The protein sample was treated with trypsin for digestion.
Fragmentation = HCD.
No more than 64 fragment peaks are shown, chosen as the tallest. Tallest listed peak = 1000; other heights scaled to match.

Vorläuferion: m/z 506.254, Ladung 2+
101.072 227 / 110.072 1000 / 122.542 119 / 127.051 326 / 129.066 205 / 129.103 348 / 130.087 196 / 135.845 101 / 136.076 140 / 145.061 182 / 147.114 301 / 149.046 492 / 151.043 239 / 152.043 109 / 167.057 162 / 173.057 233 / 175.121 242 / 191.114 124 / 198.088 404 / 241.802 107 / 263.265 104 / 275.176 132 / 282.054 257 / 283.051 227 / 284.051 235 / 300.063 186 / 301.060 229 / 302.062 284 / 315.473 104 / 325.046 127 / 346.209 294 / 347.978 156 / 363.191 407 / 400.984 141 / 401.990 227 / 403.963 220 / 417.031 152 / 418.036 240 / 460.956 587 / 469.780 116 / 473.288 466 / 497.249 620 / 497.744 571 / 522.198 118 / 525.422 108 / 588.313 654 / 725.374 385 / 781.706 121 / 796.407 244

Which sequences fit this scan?
QSAHDAINR
Confidence: 99%

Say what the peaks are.
a1+ 101.072
immonium H 110.072
y1+ 175.121
b2-H2O+ 198.088
y6++ 363.191
y4+ 473.288
prec-H2O++ 497.249
prec-NH3++ 497.744
b5-NH3+ 522.198
y5+ 588.313
y6+ 725.374
y7+ 796.407

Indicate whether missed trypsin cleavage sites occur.
None were missed.

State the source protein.
Long-chain-fatty-acid--CoA ligase 1 (FAA1, P30624), residues 219 to 227.

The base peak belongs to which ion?
m/z 110.072 is assigned as immonium H, that is, the immonium ion of histidine.